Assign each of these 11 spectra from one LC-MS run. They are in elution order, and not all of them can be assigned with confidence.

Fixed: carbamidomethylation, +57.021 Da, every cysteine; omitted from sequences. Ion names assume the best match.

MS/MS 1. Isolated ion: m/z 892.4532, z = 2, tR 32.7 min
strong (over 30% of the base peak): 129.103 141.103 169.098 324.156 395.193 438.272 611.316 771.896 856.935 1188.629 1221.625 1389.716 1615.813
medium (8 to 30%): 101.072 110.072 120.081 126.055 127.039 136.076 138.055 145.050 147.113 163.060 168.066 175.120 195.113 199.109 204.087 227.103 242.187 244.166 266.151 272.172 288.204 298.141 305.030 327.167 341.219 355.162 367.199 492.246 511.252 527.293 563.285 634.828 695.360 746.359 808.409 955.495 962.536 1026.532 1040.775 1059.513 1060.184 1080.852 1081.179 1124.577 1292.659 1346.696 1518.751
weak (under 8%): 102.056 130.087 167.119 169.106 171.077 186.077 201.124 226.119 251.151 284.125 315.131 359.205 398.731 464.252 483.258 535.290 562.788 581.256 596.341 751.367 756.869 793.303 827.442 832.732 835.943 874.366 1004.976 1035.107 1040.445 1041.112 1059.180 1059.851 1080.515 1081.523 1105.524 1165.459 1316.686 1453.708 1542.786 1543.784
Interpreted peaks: 856.935 is y18^2; 611.316 is y13^2; 1389.716 is y15; 169.098 is b2; 141.103 is a2; 1221.625 is y13; 395.193 is b4; 1615.813 is y17; 324.156 is internal PPE; 175.120 is y1; 563.285 is b6; 227.103 is internal PE; 266.151 is b3; 492.246 is b5; 367.199 is a4; 695.360 is y15^2; 1124.577 is y12; 527.293 is y5; 808.409 is y17^2; 199.109 is internal PE-CO; 195.113 is internal PP; 327.167 is internal TGAP; 298.141 is internal EPA; 1292.659 is y14; 1518.751 is y16; 827.442 is y9; 535.290 is a6; 562.788 is y12^2; 226.119 is internal GAP; 751.367 is y16-NH3^2; 359.205 is y3; 167.119 is internal PP-CO; 464.252 is a5; 102.056 is immonium E
Sequence: APPEPAPPAEATGAPAPSR
Match probability: 0.98
Backbone bonds with an ion: 11 of 18

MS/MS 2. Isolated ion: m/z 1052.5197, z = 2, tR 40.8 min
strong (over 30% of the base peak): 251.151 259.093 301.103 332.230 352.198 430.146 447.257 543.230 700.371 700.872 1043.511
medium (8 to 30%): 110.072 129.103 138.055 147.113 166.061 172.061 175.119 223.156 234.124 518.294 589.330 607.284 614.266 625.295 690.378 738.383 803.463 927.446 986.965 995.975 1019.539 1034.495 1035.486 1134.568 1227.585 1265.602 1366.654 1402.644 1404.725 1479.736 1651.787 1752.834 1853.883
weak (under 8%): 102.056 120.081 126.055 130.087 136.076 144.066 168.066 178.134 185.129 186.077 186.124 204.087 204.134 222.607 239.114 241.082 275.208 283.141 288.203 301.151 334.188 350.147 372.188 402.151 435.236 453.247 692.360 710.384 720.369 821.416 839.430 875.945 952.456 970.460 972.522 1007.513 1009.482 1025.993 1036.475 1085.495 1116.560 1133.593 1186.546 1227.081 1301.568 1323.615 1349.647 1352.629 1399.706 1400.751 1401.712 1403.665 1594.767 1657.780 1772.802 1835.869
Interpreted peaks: 251.151 is b2; 1043.511 is prec-H2O^2; 352.198 is b3; 332.230 is y3; 447.257 is y4; 129.103 is y1-H2O; 110.072 is immonium H; 625.295 is b6; 1019.539 is y10; 1366.654 is y13; 223.156 is a2; 1853.883 is y18; 518.294 is y5; 995.975 is y19^2; 803.463 is y8; 1134.568 is y11; 1265.602 is y12; 1479.736 is y14; 986.965 is y19-H2O^2; 738.383 is b7; 589.330 is y6; 147.113 is y1; 690.378 is y7; 1752.834 is y17; 1651.787 is y16; 927.446 is y18^2; 607.284 is b6-H2O; 334.188 is b3-H2O; 239.114 is internal HT; 1085.495 is b10; 839.430 is b8; 1835.869 is y18-H2O; 1657.780 is b16; 275.208 is y2; 186.124 is internal GK; 970.460 is b9; 1301.568 is b12; 130.087 is y1-NH3; 435.236 is b4-H2O; 301.151 is internal N[Deamidated]GK; 453.247 is b4; 1186.546 is b11; 1594.767 is y15; 720.369 is b7-H2O; 710.384 is a7; 1772.802 is b17; 372.188 is internal AN[Deamidated]GK; 952.456 is b9-H2O; 1116.560 is y11-H2O; 821.416 is b8-H2O
Sequence: LHTTGDLTMDTDLTAAN[Deamidated]GKK
Match probability: 0.99
Backbone bonds with an ion: 19 of 19

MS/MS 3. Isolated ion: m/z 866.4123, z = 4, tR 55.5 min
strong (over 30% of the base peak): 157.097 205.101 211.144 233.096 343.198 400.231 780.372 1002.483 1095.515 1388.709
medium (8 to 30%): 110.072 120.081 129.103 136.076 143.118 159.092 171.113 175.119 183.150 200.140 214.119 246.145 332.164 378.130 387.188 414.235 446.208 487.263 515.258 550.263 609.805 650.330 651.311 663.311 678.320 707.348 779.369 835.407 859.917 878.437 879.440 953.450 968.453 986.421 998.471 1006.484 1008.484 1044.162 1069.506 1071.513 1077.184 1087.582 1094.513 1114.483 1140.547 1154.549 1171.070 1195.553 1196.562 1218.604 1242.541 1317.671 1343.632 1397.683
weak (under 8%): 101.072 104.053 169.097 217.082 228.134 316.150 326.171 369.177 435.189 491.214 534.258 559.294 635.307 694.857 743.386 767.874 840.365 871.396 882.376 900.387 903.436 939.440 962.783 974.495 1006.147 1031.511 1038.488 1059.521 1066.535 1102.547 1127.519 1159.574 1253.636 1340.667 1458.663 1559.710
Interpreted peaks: 343.198 is internal SIAA; 205.101 is a2; 400.231 is y3; 233.096 is b2; 1002.483 is y19^2; 707.348 is y6; 968.453 is y27^3; 1140.547 is y10; 1044.162 is y29^3; 136.076 is immonium Y; 1006.484 is y28^3 13C; 1077.184 is y30^3; 175.119 is y1; 1069.506 is y9; 414.235 is internal VNIS; 998.471 is y8; 835.407 is y7; 1397.683 is y13; 332.164 is b3; 487.263 is y4; 859.917 is y16^2; 1154.549 is prec^3; 446.208 is b4; 650.330 is y5; 110.072 is immonium H; 1171.070 is y22^2; 1102.547 is y21^2; 871.396 is b8-H2O; 101.072 is immonium Q; 1458.663 is b13; 767.874 is y14^2; 1006.147 is y28^3; 939.440 is y26^3; 1253.636 is y11; 903.436 is y17^2; 1340.667 is y12; 559.294 is b5; 104.053 is immonium M; 316.150 is internal ISD
Sequence: TMVNISDQTMHSIPTSPSHGSIAAYQGYSPQR selected as M+1
Match probability: 0.90
Backbone bonds with an ion: 23 of 31

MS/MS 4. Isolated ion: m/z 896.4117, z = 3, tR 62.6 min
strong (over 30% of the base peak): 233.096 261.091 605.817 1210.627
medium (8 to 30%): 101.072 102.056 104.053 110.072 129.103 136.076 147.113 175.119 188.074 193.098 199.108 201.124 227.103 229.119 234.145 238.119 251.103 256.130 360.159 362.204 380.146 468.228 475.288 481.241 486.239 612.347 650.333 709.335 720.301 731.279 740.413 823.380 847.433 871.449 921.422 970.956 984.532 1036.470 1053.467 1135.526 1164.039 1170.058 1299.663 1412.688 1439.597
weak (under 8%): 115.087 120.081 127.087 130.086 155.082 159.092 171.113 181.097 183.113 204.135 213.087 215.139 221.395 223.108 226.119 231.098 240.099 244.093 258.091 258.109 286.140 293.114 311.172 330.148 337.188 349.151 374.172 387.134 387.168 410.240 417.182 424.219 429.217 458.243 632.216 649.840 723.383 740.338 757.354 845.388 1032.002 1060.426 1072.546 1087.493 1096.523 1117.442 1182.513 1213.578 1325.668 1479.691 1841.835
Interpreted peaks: 261.091 is b2; 1210.627 is y11; 233.096 is a2; 605.817 is y11^2; 104.053 is immonium M; 362.204 is y4; 921.422 is y17^2; 129.103 is y1-H2O; 201.124 is internal EV-CO; 612.347 is y6; 871.449 is y8; 101.072 is immonium Q; 1164.039 is y22^2; 970.956 is y18^2; 147.113 is y1; 475.288 is y5; 360.159 is b3; 984.532 is y9; 1036.470 is y19^2; 256.130 is internal GPT; 486.239 is internal PTMVG; 199.108 is internal PT; 1135.526 is y21^2; 227.103 is internal PE; 229.119 is internal EV; 740.413 is y7; 1412.688 is y13; 110.072 is immonium H; 234.145 is y2; 102.056 is immonium E; 238.119 is internal GPT-H2O; 127.087 is internal GP-CO; 330.148 is internal PTM; 417.182 is b4; 130.086 is y1-NH3; 1213.578 is y23^2; 723.383 is y7-NH3; 387.168 is internal GPTM; 1182.513 is b22-H2O^2; 181.097 is internal PT-H2O; 258.109 is internal EQ; 429.217 is internal PTMV; 1841.835 is y17; 240.099 is internal EQ-H2O; 286.140 is internal EVG; 845.388 is b8; 374.172 is internal ELM; 155.082 is internal GP; 213.087 is internal DP; 171.113 is internal LG
Sequence: MEVGPTMVGDEQSDPELMQHLGASK selected as M+1
Match probability: 0.90
Backbone bonds with an ion: 16 of 24

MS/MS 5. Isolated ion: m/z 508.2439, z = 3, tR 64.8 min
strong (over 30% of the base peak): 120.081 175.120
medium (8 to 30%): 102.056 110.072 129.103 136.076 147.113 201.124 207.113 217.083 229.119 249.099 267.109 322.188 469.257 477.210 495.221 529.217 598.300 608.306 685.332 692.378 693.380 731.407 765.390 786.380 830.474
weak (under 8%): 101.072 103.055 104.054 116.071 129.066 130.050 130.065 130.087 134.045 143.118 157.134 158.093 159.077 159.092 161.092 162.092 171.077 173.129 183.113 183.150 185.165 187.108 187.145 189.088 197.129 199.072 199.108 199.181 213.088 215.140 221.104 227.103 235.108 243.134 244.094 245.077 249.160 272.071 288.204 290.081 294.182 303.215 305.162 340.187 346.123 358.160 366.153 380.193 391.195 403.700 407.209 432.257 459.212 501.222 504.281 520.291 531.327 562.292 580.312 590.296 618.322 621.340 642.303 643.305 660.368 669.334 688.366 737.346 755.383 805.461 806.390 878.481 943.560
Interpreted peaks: 120.081 is immonium F; 175.120 is y1; 469.257 is y3; 102.056 is a1; 685.332 is y5; 598.300 is y4; 477.210 is b4-H2O; 201.124 is internal LD-CO; 608.306 is b5; 495.221 is b4; 786.380 is y6; 110.072 is immonium H; 267.109 is b2; 249.099 is b2-H2O; 322.188 is y2; 217.083 is internal SE; 229.119 is internal LD; 189.088 is internal TS; 737.346 is b6; 171.077 is internal TS-H2O; 380.193 is b3; 215.140 is internal LE-CO; 305.162 is y2-NH3; 580.312 is a5; 243.134 is internal LE; 158.093 is y1-NH3; 358.160 is internal DLE; 199.072 is internal SE-H2O; 590.296 is b5-H2O; 459.212 is internal DLET; 161.092 is internal TS-CO
Sequence: EHLDLETSEFFR
Match probability: 0.99
Backbone bonds with an ion: 10 of 11
Likely also present: HGGNYLLFNLSER, 3+, precursor 507.26. Ions: 366.153 is b4; 391.195 is y3; 504.281 is y4; 529.217 is b5; 618.322 is y5; 642.303 is b6; 755.383 is b7; 765.390 is y6; 878.481 is y7

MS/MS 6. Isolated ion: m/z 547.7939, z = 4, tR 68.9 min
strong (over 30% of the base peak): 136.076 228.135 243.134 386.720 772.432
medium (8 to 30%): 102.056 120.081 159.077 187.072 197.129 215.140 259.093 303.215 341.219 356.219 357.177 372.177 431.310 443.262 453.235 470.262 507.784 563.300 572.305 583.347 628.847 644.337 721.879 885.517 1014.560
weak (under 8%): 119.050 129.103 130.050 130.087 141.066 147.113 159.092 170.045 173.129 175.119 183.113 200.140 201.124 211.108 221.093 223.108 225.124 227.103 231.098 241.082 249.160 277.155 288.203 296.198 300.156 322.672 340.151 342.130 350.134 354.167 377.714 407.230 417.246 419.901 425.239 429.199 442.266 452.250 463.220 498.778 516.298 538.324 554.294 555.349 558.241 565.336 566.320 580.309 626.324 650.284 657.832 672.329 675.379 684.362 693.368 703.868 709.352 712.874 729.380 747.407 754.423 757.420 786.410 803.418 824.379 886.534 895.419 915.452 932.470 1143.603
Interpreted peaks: 136.076 is immonium Y; 772.432 is y6; 386.720 is y6^2; 243.134 is internal LE; 228.135 is b2; 572.305 is y9^2; 215.140 is internal LE-CO; 431.310 is y3; 721.879 is y12^2; 628.847 is y10^2; 470.262 is b4; 259.093 is internal EE; 102.056 is immonium E; 372.177 is internal ELE; 563.300 is y9-H2O^2; 187.072 is internal GE; 885.517 is y7; 443.262 is y7^2; 507.784 is y8^2; 357.177 is internal NLE; 341.219 is b3; 1014.560 is y8; 583.347 is b5; 453.235 is b4-NH3; 303.215 is y2; 159.077 is internal GE-CO; 356.219 is internal LEL; 129.103 is y1-H2O; 200.140 is a2; 498.778 is y8-H2O^2; 1143.603 is y9; 241.082 is internal EE-H2O; 300.156 is internal GEL; 675.379 is y5; 350.134 is internal YGE; 693.368 is y11^2; 354.167 is internal ELE-H2O; 342.130 is internal PED; 712.874 is y12-H2O^2; 211.108 is b2-NH3; 566.320 is b5-NH3; 249.160 is internal LY-CO; 231.098 is internal EE-CO; 754.423 is y6-H2O; 147.113 is y1; 442.266 is a4; 555.349 is a5; 225.124 is internal LE-H2O; 429.199 is internal GELE; 221.093 is internal YG; 684.362 is y11-H2O^2; 377.714 is y6-H2O^2; 227.103 is internal PE; 932.470 is b8; 463.220 is internal ELYG; 786.410 is b7-NH3; 452.250 is b4-H2O; 277.155 is internal LY; 915.452 is b8-NH3; 626.324 is internal PEDKR; 565.336 is b5-H2O; 729.380 is b6-NH3; 130.087 is y1-NH3
Sequence: LNLELYGELEELPEDKRK
Match probability: 0.99
Backbone bonds with an ion: 15 of 17

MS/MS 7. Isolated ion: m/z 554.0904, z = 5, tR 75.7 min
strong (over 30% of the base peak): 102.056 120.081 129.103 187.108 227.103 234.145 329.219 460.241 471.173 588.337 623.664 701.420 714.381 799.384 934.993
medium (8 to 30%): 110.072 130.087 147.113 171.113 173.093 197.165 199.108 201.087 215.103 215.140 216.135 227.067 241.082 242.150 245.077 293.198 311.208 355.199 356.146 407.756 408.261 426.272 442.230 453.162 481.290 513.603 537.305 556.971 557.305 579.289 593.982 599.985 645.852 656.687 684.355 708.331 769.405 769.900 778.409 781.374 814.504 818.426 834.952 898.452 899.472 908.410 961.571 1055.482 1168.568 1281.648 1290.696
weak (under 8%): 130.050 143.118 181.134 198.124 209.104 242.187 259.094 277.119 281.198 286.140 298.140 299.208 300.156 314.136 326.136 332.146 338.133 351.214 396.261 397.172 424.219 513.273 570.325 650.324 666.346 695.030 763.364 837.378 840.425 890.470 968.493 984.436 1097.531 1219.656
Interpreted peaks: 460.241 is y4; 799.384 is b7; 623.664 is y16^3; 187.108 is internal DV-CO; 102.056 is immonium E; 129.103 is y1-H2O; 234.145 is y2; 329.219 is b3; 714.381 is y12^2; 588.337 is y5; 471.173 is internal PEED; 120.081 is immonium F; 701.420 is y6; 934.993 is y16^2; 227.103 is internal PE; 201.087 is internal AE; 426.272 is b4; 769.900 is y13-NH3^2; 599.985 is y15^3; 899.472 is y15^2; 356.146 is internal PEE; 173.093 is y3-H2O^2; 781.374 is b7-H2O; 557.305 is y14^3 13C; 834.952 is y14^2; 814.504 is y7; 215.103 is internal DV; 442.230 is y4-H2O; 556.971 is y14^3; 537.305 is b5-H2O; 311.208 is b3-H2O; 481.290 is y8^2; 684.355 is b6; 199.108 is b2-NH3; 216.135 is b2; 245.077 is internal ED; 227.067 is internal ED-H2O; 778.409 is y13^2; 645.852 is y11^2; 656.687 is y17^3; 147.113 is y1; 769.405 is y13-H2O^2; 110.072 is immonium H; 355.199 is internal KPE; 408.261 is b4-H2O; 242.150 is internal IQ; 898.452 is b8; 171.113 is internal VA; 1290.696 is y11; 130.087 is y1-NH3; 407.756 is y7^2; 241.082 is internal EE-H2O; 961.571 is y8; 209.104 is internal HA; 143.118 is internal VA-CO; 570.325 is y5-H2O; 314.136 is internal PES; 198.124 is b2-H2O; 1219.656 is y10; 666.346 is b6-H2O; 286.140 is internal DVA; 338.133 is internal PEE-H2O; 695.030 is y18^3; 351.214 is y6^2; 300.156 is internal VAE; 890.470 is y15-H2O^2; 259.094 is internal EE; 277.119 is internal EF; 242.187 is internal IK
Sequence: KSLPEEDVAEIQHAEEFLIKPESK
Match probability: 0.99
Backbone bonds with an ion: 19 of 23

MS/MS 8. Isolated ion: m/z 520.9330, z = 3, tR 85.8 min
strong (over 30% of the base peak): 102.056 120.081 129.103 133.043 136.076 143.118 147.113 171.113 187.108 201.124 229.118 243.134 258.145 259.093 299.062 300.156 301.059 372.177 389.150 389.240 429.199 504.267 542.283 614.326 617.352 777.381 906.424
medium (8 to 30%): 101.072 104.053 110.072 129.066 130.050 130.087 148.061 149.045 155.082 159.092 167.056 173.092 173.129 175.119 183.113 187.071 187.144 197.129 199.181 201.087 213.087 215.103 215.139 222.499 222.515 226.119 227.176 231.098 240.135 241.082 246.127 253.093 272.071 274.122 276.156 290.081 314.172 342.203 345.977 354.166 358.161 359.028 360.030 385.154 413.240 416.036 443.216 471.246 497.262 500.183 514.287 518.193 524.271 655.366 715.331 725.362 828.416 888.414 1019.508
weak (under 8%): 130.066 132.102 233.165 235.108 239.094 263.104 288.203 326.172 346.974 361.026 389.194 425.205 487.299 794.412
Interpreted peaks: 143.118 is a2; 777.381 is y6; 504.267 is y4; 102.056 is immonium E; 147.113 is y1; 429.199 is b4; 171.113 is b2; 617.352 is y5; 906.424 is y7; 129.103 is y1-H2O; 389.150 is internal CLD; 372.177 is internal EEL; 389.240 is y3; 542.283 is b5; 133.043 is immonium C(cam); 258.145 is y2-H2O; 300.156 is b3; 130.087 is y1-NH3; 276.156 is y2; 354.166 is internal EEL-H2O; 888.414 is y7-H2O; 358.161 is internal VEE; 514.287 is a5; 1019.508 is y8; 471.246 is internal VEEL; 342.203 is internal LDL; 518.193 is internal ECLD; 655.366 is b6; 524.271 is b5-H2O; 130.066 is y2-NH3^2; 389.194 is y6^2
Sequence: AVEELLECLDLEK
Match probability: 0.99
Backbone bonds with an ion: 11 of 12

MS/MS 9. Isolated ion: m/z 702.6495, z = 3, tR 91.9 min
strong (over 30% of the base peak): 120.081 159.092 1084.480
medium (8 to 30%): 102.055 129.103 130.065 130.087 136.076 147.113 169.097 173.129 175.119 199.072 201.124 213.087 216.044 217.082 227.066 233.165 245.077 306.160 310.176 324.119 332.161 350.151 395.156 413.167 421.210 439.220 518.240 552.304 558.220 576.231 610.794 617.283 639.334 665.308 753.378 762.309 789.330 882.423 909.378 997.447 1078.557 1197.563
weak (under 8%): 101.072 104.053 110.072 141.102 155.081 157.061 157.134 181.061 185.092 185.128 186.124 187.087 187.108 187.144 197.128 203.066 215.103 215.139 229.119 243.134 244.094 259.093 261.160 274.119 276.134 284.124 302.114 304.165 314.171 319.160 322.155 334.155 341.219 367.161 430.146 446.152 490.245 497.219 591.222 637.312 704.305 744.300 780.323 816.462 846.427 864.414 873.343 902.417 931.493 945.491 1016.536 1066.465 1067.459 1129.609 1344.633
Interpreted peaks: 120.081 is immonium F; 1084.480 is y9; 159.092 is immonium W; 310.176 is y2; 136.076 is immonium Y; 762.309 is b6; 909.378 is b7; 332.161 is internal PAY; 169.097 is internal PA; 395.156 is b4-H2O; 997.447 is y8; 324.119 is b3-H2O; 576.231 is b5; 753.378 is y6; 147.113 is y1; 129.103 is y1-H2O; 882.423 is y7; 102.055 is a1; 1197.563 is y10; 639.334 is y5; 201.124 is internal LS; 665.308 is internal PAYWF; 439.220 is y3; 245.077 is b2; 518.240 is internal PAYW; 421.210 is y3-H2O; 233.165 is internal FL-CO; 558.220 is b5-H2O; 552.304 is y4; 227.066 is b2-H2O; 217.082 is a2; 130.087 is y1-NH3; 213.087 is internal DP; 306.160 is internal WF-CO; 350.151 is internal YW; 413.167 is b4; 173.129 is internal LS-CO; 744.300 is b6-H2O; 203.066 is internal SD; 1067.459 is y9-NH3; 1066.465 is y9-H2O; 334.155 is internal WF; 141.102 is internal PA-CO; 261.160 is internal FL; 322.155 is internal YW-CO; 243.134 is internal LE; 1344.633 is y11; 284.124 is internal DPA; 215.139 is internal LE-CO; 185.092 is internal DP-CO; 244.094 is internal EN; 864.414 is y7-H2O; 497.219 is internal YWF; 446.152 is internal SDEN
Sequence: EDPAYWFLSDENSLEYK
Match probability: 0.99
Backbone bonds with an ion: 14 of 16

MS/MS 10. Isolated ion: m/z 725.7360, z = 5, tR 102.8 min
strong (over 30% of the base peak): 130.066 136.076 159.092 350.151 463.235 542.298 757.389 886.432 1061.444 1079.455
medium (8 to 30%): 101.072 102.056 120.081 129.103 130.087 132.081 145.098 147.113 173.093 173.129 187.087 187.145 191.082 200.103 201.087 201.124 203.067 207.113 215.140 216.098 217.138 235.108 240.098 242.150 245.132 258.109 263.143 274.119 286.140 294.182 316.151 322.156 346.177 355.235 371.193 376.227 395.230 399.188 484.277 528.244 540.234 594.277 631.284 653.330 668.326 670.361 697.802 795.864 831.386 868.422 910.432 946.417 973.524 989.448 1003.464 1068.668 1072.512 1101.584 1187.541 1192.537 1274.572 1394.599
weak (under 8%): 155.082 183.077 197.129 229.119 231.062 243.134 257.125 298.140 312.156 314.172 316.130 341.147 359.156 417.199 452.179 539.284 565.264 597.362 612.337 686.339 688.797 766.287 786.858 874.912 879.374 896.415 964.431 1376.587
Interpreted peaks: 159.092 is immonium W; 757.389 is y6; 886.432 is y7; 1079.455 is b9; 136.076 is immonium Y; 1061.444 is b9-H2O; 542.298 is y4; 668.326 is b6-H2O; 129.103 is y1-H2O; 201.124 is internal LS; 1274.572 is y10; 395.230 is y3; 294.182 is y2; 1072.512 is y8; 102.056 is a1; 147.113 is y1; 101.072 is immonium Q; 258.109 is internal QE; 831.386 is b7-H2O; 173.093 is a2; 120.081 is immonium F; 215.140 is internal LT; 697.802 is b12^2; 1187.541 is y9; 187.145 is internal LT-CO; 670.361 is y5; 594.277 is y9^2; 795.864 is b14-H2O^2; 1394.599 is b12; 240.098 is internal QE-H2O; 201.087 is b2; 528.244 is y8-NH3^2; 946.417 is b8-H2O; 316.151 is internal DLS; 173.129 is internal LS-CO; 631.284 is b11-H2O^2; 540.234 is b9^2; 200.103 is internal AQ; 216.098 is internal SQ; 868.422 is y7-H2O; 203.067 is internal SD; 653.330 is y5-NH3; 130.087 is y1-NH3; 263.143 is y4-NH3^2; 1192.537 is b10; 341.147 is internal QET-H2O; 1376.587 is b12-H2O; 298.140 is internal DLS-H2O; 231.062 is internal DD; 417.199 is internal SDLT; 359.156 is internal QET; 539.284 is b5-H2O; 229.119 is internal DL; 257.125 is internal QQ; 197.129 is internal LT-H2O; 964.431 is b8; 314.172 is b3; 183.077 is b2-H2O; 316.130 is internal WE; 686.339 is b6; 688.797 is b12-H2O^2
Sequence: EALKDEYDDLSDLTAAQQETLSDWESQFTFK selected as M+1
Match probability: 0.65
Alternative assignments: EALKDEYDDLSDLTAAQQ[Deamidated]ETLSDWESQFTFK 0.10; EALKDEYDDLSDLTAAQ[Deamidated]QETLSDWESQFTFK 0.10

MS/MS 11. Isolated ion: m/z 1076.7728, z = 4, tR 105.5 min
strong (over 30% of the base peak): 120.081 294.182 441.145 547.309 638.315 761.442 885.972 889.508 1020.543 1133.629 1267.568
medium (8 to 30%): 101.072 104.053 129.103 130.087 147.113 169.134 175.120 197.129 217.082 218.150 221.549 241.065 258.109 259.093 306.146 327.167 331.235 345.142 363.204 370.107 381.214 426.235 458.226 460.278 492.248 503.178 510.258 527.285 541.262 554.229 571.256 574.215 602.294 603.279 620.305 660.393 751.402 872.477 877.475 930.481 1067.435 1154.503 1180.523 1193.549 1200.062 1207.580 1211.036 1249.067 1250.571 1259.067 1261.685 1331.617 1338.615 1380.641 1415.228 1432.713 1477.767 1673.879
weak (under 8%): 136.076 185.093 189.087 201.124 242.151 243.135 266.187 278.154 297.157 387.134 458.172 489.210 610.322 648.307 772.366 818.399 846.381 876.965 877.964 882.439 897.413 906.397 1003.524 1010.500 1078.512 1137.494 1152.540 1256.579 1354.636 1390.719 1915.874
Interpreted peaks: 1020.543 is y9; 885.972 is y16^2; 1267.568 is b24^2; 638.315 is internal PPVSEQ; 761.442 is y7; 120.081 is immonium F; 1133.629 is y10; 547.309 is y5; 889.508 is y8; 294.182 is internal PPV; 620.305 is b6; 147.113 is y1; 660.393 is y6; 218.150 is y2; 381.214 is internal PPVS; 129.103 is y1-H2O; 510.258 is internal PPVSE; 331.235 is y3; 460.278 is y4; 1477.767 is y13; 130.087 is y1-NH3; 169.134 is internal PV-CO; 1250.571 is b12-NH3; 603.279 is b6-NH3; 217.082 is internal TD; 197.129 is internal PV; 1261.685 is y11; 101.072 is immonium Q; 602.294 is b6-H2O; 345.142 is internal SEQ; 306.146 is b3; 104.053 is immonium M; 872.477 is y8-NH3; 1673.879 is y15; 1259.067 is b24-NH3^2; 1211.036 is b23^2; 258.109 is internal EQ; 541.262 is internal PVSEQ; 458.226 is internal SEQI; 278.154 is a3; 189.087 is internal ST; 1390.719 is y12; 185.093 is internal SP; 242.151 is internal QI; 1003.524 is y9-NH3; 243.135 is internal EL; 1354.636 is b13; 201.124 is y2-NH3; 1137.494 is b11-NH3; 489.210 is b5-H2O; 876.965 is y16-H2O^2; 297.157 is internal PAQ
Sequence: SAFSNLSTSQMLSPAQDSHTNTDLPPVSEQIMQTLSELAK
Match probability: 0.99
Backbone bonds with an ion: 19 of 39

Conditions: Sample organism: Homo sapiens. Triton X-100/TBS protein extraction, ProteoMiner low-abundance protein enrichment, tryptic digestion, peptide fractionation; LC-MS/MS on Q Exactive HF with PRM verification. Sample details: material: kidney tissue; method: LC-MS/MS, Q Exactive HF. Enzymatic digestion was performed using trypsin. The fragmentation method was HCD.